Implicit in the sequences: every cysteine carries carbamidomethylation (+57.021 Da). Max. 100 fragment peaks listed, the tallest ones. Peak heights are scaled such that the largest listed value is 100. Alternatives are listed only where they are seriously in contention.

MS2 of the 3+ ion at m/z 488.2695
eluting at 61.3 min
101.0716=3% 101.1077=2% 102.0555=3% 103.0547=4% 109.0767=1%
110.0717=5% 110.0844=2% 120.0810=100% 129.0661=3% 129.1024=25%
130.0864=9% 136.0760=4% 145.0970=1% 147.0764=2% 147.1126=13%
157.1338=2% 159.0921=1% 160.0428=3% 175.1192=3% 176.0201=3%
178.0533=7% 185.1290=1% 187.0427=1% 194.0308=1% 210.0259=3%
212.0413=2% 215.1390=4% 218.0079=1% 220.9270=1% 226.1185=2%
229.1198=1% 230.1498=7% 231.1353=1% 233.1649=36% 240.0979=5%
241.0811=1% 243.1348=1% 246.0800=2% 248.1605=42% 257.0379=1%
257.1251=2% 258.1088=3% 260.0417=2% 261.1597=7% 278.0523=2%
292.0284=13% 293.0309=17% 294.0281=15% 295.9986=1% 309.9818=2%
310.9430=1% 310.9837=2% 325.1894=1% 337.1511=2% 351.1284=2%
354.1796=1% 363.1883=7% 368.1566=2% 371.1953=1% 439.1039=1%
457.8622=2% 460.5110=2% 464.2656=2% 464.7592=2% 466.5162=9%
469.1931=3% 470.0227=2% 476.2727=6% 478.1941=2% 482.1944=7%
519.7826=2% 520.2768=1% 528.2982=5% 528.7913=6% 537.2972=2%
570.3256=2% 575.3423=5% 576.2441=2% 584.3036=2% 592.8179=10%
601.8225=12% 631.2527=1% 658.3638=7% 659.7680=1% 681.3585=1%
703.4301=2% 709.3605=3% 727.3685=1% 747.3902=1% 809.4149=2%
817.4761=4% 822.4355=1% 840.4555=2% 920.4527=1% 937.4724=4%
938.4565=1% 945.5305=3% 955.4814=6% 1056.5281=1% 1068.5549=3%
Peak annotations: y1 147.11; y2 248.16; y3 363.19; y4 476.27; y5 575.34; y6 703.43; y7 817.48; y8 945.53; y9(2+) 537.30; y10(2+) 601.82; y11(2+) 658.36; b2 261.16; y1-H2O 129.10; y1-NH3 130.09; y2-H2O 230.15; y2-NH3 231.14; y8-H2O(2+) 464.27; y8-NH3(2+) 464.76; y9-H2O(2+) 528.30; y9-NH3(2+) 528.79; y10-H2O(2+) 592.82; a2 233.16; internal-LE-CO 215.14; internal-LD 229.12; internal-EQ-H2O 240.10; internal-LE 243.13; internal-QQ 257.13; internal-EQ 258.11; internal-LEQ 371.20; imm. Q 101.07; imm. K 101.11; imm. E 102.06; imm. F 120.08
Best match: FLEQQNKVLDTK
Estimated probability: 0.99
Mass error: +2.7 ppm | Bonds covered: 11 of 11

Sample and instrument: The sample originates from Arabidopsis thaliana. Experimental condition: material: flowers, immunoprecipitated. Proteolytic enzyme: trypsin. The measurements were made on Q Exactive.